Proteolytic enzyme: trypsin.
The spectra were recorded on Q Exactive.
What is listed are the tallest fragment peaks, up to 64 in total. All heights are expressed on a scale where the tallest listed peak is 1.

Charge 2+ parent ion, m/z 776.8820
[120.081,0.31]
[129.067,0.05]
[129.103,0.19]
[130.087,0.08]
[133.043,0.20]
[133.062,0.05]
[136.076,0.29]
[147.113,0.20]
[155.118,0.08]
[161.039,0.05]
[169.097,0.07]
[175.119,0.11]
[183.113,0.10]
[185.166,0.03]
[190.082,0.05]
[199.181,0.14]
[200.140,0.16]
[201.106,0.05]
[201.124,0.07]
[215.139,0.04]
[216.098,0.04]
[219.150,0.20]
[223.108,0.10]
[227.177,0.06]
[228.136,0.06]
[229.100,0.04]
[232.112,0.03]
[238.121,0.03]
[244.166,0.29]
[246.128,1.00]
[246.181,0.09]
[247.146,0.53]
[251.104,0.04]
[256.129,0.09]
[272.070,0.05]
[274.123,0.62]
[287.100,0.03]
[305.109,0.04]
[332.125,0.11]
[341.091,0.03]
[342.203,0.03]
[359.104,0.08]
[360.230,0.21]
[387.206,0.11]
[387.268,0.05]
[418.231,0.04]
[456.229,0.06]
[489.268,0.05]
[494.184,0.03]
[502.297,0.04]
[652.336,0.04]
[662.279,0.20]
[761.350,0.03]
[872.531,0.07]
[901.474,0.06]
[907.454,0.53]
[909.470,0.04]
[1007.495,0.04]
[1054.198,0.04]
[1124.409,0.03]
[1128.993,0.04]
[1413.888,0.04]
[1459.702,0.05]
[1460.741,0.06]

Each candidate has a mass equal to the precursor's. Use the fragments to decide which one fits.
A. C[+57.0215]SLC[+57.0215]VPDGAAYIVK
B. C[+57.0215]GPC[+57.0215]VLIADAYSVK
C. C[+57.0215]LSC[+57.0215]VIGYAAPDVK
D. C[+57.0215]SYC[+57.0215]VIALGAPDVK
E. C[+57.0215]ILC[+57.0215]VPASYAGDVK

It is E, C[+57.0215]ILC[+57.0215]VPASYAGDVK. Counting the matched b and y ions gives 2 for A, 2 for B, 3 for C, 2 for D and 8 for E.

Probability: 0.99
Annotated peaks:
mz,ion
129.067,int(AG)
129.103,y1-H2O
130.087,y1-NH3
133.043,a1
136.076,Imm-Y
147.113,y1
169.097,int(PA)
199.181,int(IL-CO)
223.108,int(SY-CO)
227.177,int(IL)
238.121,int(PAS-H2O)
246.128,a2
246.181,y2
251.104,int(SY)
256.129,int(PAS)
274.123,b2
387.206,b3
418.231,y4
489.268,y5
652.336,y6
907.454,y9